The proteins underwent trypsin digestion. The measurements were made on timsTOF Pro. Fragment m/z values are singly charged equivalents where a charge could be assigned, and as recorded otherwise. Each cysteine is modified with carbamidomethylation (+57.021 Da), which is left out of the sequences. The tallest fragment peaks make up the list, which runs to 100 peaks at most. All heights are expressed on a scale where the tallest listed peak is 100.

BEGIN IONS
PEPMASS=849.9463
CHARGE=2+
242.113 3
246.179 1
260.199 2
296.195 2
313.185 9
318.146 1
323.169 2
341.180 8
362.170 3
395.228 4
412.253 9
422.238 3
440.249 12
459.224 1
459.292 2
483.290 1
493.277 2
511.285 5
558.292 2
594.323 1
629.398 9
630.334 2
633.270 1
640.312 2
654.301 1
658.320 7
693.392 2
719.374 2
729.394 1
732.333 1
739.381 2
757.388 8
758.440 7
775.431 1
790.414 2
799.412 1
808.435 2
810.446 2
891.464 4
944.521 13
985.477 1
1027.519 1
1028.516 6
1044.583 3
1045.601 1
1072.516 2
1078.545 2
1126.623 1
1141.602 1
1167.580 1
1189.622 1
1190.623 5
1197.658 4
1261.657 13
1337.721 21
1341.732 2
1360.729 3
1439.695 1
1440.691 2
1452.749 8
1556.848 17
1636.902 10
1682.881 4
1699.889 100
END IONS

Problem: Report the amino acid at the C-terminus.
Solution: Residue: lysine (K).

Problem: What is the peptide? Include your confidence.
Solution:
#1 FVDPVLHTACALDIK	confident, 99%

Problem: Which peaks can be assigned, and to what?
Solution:
1337.721  y12+
1452.749  y13+
1028.516  y9+
891.464  y8+
362.170  b3+
260.199  y2+
808.435  b7+
558.292  b5+
790.414  y7+
1440.691  b13+ isotope
719.374  y6+
1439.695  b13+
459.224  b4+
1141.602  y10+

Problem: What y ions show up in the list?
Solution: y2, y6, y7, y8, y9, y10, y12 and y13.